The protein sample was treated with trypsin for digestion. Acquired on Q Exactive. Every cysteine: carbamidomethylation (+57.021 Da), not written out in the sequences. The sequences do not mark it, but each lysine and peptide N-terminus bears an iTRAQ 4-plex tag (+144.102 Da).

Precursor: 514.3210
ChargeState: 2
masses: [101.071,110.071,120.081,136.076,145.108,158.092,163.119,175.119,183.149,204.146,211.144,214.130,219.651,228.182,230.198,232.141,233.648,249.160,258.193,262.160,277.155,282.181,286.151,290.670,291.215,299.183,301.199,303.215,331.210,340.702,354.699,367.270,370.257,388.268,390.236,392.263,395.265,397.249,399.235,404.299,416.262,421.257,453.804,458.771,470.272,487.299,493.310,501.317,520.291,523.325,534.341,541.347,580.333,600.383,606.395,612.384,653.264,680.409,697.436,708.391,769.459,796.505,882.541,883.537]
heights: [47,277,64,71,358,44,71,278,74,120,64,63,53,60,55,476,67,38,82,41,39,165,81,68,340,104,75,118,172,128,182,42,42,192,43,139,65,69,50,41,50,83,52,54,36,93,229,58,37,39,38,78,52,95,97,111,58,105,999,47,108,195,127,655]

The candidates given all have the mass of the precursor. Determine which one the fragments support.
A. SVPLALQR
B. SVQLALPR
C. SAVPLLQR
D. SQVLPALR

The answer is SVPLALQR, option A. Matched ions (b and y): 10 for A, 5 for B, 5 for C and 3 for D.

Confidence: 0.99
Peak identities:
| m/z | ion |
|---|---|
| 175.119 | y1 |
| 416.262 | y3 |
| 487.299 | y4 |
| 600.383 | y5 |
| 697.436 | y6 |
| 796.505 | y7 |
| 232.141 | b1 |
| 331.210 | b2 |
| 541.347 | b4 |
| 612.384 | b5 |
| 158.092 | y1-NH3 |
| 286.151 | y2-NH3 |
| 399.235 | y3-NH3 |
| 470.272 | y4-NH3 |
| 680.409 | y6-NH3 |
| 204.146 | a1 |
| 303.215 | a2 |
| 183.149 | internal PL-CO |
| 211.144 | internal PL |
| 282.181 | internal PLA |
| 395.265 | internal PLAL |
| 523.325 | internal PLALQ |
| 101.071 | immonium Q |
| 145.108 | whole tag |